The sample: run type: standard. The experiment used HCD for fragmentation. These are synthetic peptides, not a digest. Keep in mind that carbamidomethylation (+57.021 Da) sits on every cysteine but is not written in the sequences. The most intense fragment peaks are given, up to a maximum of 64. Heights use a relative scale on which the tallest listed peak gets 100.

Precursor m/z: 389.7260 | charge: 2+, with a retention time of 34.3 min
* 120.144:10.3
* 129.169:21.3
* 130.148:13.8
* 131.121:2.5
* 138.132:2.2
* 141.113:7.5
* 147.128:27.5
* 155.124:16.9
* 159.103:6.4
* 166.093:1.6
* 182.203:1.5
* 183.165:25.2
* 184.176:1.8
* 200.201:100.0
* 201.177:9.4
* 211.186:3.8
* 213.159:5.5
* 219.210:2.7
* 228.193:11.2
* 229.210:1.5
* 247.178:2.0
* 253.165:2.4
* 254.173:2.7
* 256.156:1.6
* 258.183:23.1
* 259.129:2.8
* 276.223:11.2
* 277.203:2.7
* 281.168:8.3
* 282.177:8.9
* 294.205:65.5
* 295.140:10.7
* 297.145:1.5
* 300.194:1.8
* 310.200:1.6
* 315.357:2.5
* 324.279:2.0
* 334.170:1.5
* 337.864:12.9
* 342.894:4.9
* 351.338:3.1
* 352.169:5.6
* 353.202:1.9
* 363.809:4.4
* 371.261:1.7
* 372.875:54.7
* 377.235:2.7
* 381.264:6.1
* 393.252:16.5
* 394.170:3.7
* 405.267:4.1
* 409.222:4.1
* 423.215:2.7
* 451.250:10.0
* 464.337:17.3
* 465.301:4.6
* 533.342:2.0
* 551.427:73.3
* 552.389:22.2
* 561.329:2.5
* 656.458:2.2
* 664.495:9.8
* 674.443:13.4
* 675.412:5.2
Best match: NLSAVFK (confidence 0.60)
Labelled peaks: y3 (393.252)